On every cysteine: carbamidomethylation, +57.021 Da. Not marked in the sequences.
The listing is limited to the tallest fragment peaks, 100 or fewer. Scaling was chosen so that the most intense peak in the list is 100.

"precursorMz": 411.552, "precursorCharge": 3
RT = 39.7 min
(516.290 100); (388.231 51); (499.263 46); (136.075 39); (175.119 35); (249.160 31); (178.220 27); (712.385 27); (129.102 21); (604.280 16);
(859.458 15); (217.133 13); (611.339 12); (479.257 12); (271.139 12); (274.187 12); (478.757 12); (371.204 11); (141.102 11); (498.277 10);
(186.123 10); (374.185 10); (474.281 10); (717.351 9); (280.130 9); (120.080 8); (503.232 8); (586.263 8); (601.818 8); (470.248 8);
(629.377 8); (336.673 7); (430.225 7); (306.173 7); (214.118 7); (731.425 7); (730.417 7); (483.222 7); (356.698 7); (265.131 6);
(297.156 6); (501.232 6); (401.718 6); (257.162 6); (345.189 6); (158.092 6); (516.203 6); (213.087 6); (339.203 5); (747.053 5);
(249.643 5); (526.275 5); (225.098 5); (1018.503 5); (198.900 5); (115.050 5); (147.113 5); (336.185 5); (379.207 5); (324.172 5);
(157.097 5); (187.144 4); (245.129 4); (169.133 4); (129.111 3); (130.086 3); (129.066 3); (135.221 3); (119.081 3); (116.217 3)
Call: MK(gg)ETLQNVR (prob. 99%)
Modifications: a diglycine remnant of ubiquitin on K2
Elemental formula: C50H89N17O17S
Calculated mass: 1231.6343 Da
Explained intensity: 46%
Source protein: Spartin (SPART, Q8N0X7)
Protein's organism: Homo sapiens
Interpreted peaks:
m/z 175.12: y1
m/z 274.19: y2
m/z 388.23: y3
m/z 516.29: y4
m/z 629.38: y5
m/z 730.42: y6
m/z 859.46: y7
m/z 374.19: b2
m/z 503.23: b3
m/z 604.28: b4
m/z 717.35: b5
m/z 158.09: y1-NH3
m/z 257.16: y2-NH3
m/z 371.20: y3-NH3
m/z 498.28: y4-H2O
m/z 499.26: y4-NH3
m/z 586.26: b4-H2O
m/z 186.12: internal NV-CO
m/z 214.12: internal NV

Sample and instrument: Derived from Homo sapiens. Sample details: strain: HEK293T; material: cells; genotype: mysterin wild type overexpression; extract: K-ε-GG ubiquitin remnant peptide enrichment. The protein sample was treated with trypsin for digestion. Measured on Orbitrap Fusion Lumos (HCD).